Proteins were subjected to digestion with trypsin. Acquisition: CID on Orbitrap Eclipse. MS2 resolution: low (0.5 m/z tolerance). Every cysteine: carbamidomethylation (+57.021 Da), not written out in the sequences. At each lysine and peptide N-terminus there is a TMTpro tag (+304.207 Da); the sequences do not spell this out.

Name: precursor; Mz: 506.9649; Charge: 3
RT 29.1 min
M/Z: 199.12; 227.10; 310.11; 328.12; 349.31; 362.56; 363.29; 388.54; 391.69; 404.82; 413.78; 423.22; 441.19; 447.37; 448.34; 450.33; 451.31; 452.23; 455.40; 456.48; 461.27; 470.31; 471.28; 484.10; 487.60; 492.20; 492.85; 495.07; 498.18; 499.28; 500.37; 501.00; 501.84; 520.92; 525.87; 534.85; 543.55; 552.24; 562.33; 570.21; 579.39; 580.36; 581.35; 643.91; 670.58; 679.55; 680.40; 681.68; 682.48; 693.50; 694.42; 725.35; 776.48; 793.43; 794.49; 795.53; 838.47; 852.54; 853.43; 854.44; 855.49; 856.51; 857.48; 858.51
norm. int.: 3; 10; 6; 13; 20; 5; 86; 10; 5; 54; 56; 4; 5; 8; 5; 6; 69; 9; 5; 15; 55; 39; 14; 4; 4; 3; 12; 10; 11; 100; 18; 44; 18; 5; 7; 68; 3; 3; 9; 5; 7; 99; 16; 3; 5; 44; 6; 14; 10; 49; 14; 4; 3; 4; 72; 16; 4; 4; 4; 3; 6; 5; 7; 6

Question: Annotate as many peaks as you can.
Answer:
y_1 +K: 451.31
y_2 +E: 580.36
y_3 +L: 693.50
y_4 +T: 794.49
b_2 +GH: 499.28
b_4 +PE: 725.35
b_4++: 363.29
b_5++ +T: 413.78
b_6++ +L: 470.31
b_7++ +E: 534.85
y_2-H2O: 562.33
y_4-H2O: 776.48
b_5-H2O++: 404.82
b_6-H2O++: 461.27
precursor-H2O+++: 501.00
y_1 iso1: 452.23
b_2 iso1: 500.37
y_2 iso1: 581.35
y_3 iso1: 694.42
y_4 iso1: 795.53

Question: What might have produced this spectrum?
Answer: GHPETLEK
ID confidence: 99%

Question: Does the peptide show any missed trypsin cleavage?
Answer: Zero.

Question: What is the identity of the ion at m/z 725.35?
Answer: m/z 725.35, ion b_4, the first 4 residues (GHPE), charge 1+.